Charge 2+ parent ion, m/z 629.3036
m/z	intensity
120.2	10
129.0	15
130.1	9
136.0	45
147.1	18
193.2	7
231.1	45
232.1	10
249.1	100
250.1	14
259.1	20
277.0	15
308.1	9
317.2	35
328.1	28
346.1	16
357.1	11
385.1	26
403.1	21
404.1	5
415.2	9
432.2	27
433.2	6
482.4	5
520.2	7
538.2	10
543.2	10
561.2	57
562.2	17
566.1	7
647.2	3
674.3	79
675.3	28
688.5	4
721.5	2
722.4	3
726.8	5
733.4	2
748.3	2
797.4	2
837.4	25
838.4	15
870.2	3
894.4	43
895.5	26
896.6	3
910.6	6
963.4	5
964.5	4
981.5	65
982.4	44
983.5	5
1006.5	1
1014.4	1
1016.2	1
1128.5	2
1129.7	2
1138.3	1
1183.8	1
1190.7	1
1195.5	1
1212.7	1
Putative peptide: EFSGYIEDGLK (0.99)
Molecular formula: C57H84N12O20
Monoisotopic mass: 1256.5925 Da
Precursor mass error: +0.1 ppm
Intensity explained: 76%
Bonds covered: 9 of 10
Neutral mass: 1256.593 Da
Order taken from the database: G9-L10
Peak identities:
immonium F: 120.2
y1-H2O: 129.0
immonium Y: 136.0
y1: 147.1
a2: 249.1
b2-H2O: 259.1
b2: 277.0
y3: 317.2
b3-H2O: 346.1
b4-H2O: 403.1
y4-NH3: 415.2
y4: 432.2
y4 isotope: 433.2
y9-H2O^2: 482.4
y5-H2O: 543.2
y5: 561.2
y5 isotope: 562.2
b5-H2O: 566.1
y6: 674.3
y6 isotope: 675.3
y7: 837.4
y7 isotope: 838.4
y8: 894.4
y8 isotope: 895.5
y9-H2O: 963.4
y9: 981.5
y9 isotope: 982.4
y10: 1128.5
y10 isotope: 1129.7

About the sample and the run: Sample species: Xenopus laevis. Recorded for this sample: material: egg extract; extract: biotinylated H3.3 N-terminal tail peptide pull-down, streptavidin beads. The digesting enzyme was trypsin. Instrument and fragmentation method: Orbitrap Fusion, HCD. Expect fragment mass errors of up to 0.5 m/z.